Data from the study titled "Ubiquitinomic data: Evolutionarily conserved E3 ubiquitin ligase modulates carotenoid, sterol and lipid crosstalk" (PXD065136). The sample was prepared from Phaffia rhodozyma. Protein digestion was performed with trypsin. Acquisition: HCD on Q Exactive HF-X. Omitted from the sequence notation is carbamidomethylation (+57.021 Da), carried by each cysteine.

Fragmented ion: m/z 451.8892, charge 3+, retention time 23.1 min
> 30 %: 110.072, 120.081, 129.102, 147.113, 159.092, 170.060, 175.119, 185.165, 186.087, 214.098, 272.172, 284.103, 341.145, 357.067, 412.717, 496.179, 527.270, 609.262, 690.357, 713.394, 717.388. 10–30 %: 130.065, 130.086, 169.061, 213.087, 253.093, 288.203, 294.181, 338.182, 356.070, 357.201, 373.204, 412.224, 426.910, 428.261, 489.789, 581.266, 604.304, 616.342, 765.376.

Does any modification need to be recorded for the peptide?
None.

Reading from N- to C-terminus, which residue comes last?
R, that is, arginine.

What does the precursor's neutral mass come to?
First m/z − 1.00728, then × 3: 1352.646 Da.

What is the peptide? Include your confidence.
WNPDQPSEKPR
Confidence: 99%

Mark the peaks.
159.092 is imm W; 175.119 is y1+; 272.172 is y2+; 284.103 is b2-NH3+; 341.145 is PDQ internal; 357.201 is y6++; 412.224 is y7-H2O++; 412.717 is y7-NH3++; 496.179 is b4-NH3+; 527.270 is y9++; 581.266 is b10-H2O++; 616.342 is y5+; 713.394 is y6+